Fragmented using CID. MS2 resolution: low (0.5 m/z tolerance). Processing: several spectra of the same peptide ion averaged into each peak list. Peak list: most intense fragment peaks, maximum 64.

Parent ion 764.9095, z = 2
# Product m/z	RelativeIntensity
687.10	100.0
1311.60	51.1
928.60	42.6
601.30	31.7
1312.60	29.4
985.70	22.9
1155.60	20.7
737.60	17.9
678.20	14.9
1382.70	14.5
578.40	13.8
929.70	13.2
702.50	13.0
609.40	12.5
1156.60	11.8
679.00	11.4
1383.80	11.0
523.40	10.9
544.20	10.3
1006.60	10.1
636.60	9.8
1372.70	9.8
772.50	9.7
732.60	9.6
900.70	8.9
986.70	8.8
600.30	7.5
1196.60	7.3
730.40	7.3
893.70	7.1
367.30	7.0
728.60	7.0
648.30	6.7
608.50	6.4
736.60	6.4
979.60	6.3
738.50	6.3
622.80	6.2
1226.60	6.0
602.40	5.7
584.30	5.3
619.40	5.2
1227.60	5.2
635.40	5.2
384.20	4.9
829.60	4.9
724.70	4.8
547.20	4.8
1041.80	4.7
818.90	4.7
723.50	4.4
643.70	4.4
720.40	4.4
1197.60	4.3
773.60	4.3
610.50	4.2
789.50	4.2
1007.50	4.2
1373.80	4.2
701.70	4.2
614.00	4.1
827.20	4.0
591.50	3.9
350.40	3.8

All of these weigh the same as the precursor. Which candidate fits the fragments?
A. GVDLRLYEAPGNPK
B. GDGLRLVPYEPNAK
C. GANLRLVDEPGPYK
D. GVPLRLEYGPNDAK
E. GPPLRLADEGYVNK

Answer: D, GVPLRLEYGPNDAK. Per candidate, the matched b and y ions number 5 for A, 6 for B, 5 for C, 15 for D and 4 for E.

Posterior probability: 0.98
Identified fragments: 367.30 b4 | 523.40 b5 | 544.20 y5 | 584.30 y6-NH3 | 601.30 y6 | 602.40 y6 isotope | 608.50 a6 | 619.40 b6-NH3 | 636.60 b6 | 687.10 y12^2+ | 736.60 y13^2+ | 928.60 b8 | 929.70 b8 isotope | 985.70 b9 | 986.70 b9 isotope | 1006.60 y9 | 1007.50 y9 isotope | 1196.60 b11 | 1197.60 b11 isotope | 1311.60 b12 | 1312.60 b12 isotope | 1372.70 y12 | 1373.80 y12 isotope | 1382.70 b13 | 1383.80 b13 isotope